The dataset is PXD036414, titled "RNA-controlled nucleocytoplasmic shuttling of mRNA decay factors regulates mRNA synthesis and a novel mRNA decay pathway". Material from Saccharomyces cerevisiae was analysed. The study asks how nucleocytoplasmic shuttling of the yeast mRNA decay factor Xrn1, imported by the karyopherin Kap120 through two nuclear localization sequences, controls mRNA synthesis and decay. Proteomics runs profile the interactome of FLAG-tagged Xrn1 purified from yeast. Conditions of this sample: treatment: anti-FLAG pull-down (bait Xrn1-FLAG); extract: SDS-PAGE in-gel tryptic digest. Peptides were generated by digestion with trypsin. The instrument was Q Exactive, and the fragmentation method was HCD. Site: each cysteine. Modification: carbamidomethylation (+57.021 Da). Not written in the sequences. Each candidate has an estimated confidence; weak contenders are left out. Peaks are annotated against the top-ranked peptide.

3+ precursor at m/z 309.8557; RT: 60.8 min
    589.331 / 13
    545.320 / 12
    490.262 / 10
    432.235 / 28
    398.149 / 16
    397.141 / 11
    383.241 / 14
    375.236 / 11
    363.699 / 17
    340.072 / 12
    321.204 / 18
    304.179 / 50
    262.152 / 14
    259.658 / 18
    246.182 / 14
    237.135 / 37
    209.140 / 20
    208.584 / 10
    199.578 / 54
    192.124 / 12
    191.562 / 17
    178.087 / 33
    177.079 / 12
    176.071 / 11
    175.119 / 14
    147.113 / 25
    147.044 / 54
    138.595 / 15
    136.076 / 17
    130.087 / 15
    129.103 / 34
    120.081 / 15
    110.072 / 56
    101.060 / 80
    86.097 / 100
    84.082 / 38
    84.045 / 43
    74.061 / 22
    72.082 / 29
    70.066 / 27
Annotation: [(147.113, "y1 +K"), (74.061, "y1^2"), (246.182, "y2 +V"), (383.241, "y3 +H"), (192.124, "y3^2"), (304.179, "b2 +RF"), (432.235, "b3 +Q"), (545.320, "b4 +I"), (129.103, "y1-H2O"), (130.087, "y1-NH3"), (72.082, "V immonium"), (84.045, "Q-NH3 immonium"), (84.082, "K-NH3 immonium"), (86.097, "L/I immonium"), (110.072, "H immonium"), (120.081, "F immonium")]
Plausible peptides:
1) RFQIHVK - very strong
Chemical formula: C43H70N14O9; Precursor error: +0.3 ppm; Share of listed intensity explained: 48%; Bonds covered: 5 of 6; Protein: U3 small nucleolar RNA-associated protein 10 (UTP10, P42945); Residues: 124-130